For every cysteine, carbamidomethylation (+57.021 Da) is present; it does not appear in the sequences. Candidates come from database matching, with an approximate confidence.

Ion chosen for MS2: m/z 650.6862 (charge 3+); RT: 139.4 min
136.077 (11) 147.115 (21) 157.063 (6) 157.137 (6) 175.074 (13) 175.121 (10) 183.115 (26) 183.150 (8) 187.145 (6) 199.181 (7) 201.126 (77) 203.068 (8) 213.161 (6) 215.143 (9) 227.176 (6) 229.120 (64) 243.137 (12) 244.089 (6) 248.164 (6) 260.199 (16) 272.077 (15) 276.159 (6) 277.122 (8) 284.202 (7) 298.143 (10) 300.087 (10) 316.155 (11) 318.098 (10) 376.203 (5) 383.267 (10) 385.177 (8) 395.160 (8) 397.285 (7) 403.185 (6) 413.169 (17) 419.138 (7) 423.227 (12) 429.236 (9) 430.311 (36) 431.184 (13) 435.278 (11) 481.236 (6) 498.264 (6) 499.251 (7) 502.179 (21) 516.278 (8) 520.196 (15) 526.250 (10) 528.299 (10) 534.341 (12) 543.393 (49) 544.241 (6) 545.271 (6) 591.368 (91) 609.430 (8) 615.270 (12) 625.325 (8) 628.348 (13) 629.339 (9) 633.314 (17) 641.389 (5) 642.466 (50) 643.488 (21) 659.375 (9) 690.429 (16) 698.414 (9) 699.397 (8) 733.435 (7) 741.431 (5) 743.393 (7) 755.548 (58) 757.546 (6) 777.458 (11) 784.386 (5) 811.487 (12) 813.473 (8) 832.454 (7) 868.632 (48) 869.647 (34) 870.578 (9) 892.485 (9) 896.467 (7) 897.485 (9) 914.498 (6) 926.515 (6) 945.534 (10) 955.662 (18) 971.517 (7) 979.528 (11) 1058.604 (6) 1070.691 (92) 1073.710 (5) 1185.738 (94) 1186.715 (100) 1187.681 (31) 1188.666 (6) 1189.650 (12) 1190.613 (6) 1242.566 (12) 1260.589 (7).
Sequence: CQ(-nh3)FTLKPISDSVGVFLR, probability 70%
Fragment assignments:
y1	175.121
y3	435.278
y4	534.341
y5	591.368
y6	690.429
y7	777.458
y8	892.485
y9	979.528
y11	1189.650
y12 2+	659.375
b3	419.138
b4	520.196
b8	971.517
b11	1260.589
b4-H2O	502.179
b5-H2O	615.270
b11-H2O	1242.566

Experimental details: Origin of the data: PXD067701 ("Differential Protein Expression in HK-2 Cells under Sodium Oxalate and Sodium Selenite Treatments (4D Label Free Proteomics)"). The sample under study is from Homo sapiens. The protease here was trypsin. Spectra were acquired by HCD fragmentation; the instrument was Q Exactive.